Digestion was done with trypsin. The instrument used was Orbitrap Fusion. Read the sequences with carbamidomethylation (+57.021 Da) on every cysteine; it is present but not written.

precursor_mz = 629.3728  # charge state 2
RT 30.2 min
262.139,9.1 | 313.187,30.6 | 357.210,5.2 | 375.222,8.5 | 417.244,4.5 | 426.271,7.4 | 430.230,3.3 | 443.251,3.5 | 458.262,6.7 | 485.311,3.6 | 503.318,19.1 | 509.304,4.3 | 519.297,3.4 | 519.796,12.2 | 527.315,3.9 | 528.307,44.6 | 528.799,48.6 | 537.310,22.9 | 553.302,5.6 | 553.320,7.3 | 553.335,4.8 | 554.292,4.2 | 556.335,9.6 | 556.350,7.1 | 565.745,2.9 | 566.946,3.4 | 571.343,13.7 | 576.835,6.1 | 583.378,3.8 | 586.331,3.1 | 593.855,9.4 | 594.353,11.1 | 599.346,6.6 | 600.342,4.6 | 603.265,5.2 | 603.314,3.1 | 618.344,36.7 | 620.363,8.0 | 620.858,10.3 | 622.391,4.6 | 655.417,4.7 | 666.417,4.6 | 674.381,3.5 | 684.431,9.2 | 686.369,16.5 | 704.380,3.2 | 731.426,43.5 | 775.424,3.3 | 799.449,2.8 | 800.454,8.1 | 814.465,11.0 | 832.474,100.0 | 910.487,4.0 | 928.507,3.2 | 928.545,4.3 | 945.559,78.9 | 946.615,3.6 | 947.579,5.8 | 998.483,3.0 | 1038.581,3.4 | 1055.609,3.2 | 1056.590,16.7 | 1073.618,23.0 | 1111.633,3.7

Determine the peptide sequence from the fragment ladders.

The precursor m/z of 629.3728 at charge 2+ translates to a neutral mass of 1256.731 Da.

y ions: C-terminus first, starting mass water plus a proton (19.018):
y2 262.139: +243.121 = possibly D + K, or R + S
y3 375.222: +113.083 = L/I
y4 503.318: +128.096 = K
y5 618.344: +115.026 = D
y6 731.426: +113.082 = L/I
y7 832.474: +101.048 = T
y8 945.559: +113.085 = L/I
y9 1073.618: +128.059 = Q
From the end of the y ladder to the whole peptide (MH+): 184.12 = possibly A + L/I

Take a proton (1.007) as the start and read the b series from the N-terminus:
b 313.187: +312.180 = an unassigned stretch
b 426.271: +113.084 = L/I
b 527.315: +101.044 = T
b 1111.633: +584.318 = an unassigned stretch
Last b ion to whole peptide (MH+, less water): 128.09 = K

From b 1111.633, y 262.139 and the neutral mass: 115.03 = D

The steps fix <184.12>QLTLDKLDK, where a mass stands for residues that they leave open. Read L as L or I.

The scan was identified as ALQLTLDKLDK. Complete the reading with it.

AL accounts for the 184.12 gap (calc. 184.121).
Total: 1256.734 Da calculated, 1256.731 Da from the precursor.

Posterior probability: 99%
Matched peaks:
  262.14 y2
  313.19 b3
  357.21 y3-H2O
  375.22 y3
  426.27 b4
  443.25 internal-LTLD
  458.26 internal-TLDK
  485.31 y4-H2O
  503.32 y4
  509.30 b5-H2O
  527.32 b5
  528.31 y9-H2O²⁺
  528.80 y9-NH3²⁺
  537.31 y9²⁺
  593.86 y10²⁺
  594.35 y10²⁺ 13C
  618.34 y5
  620.36 precursor-H2O²⁺
  620.86 precursor-NH3²⁺
  622.39 b6-H2O
  731.43 y6
  814.47 y7-H2O
  832.47 y7
  945.56 y8
  1055.61 y9-H2O
  1056.59 y9-NH3
  1073.62 y9
  1111.63 b10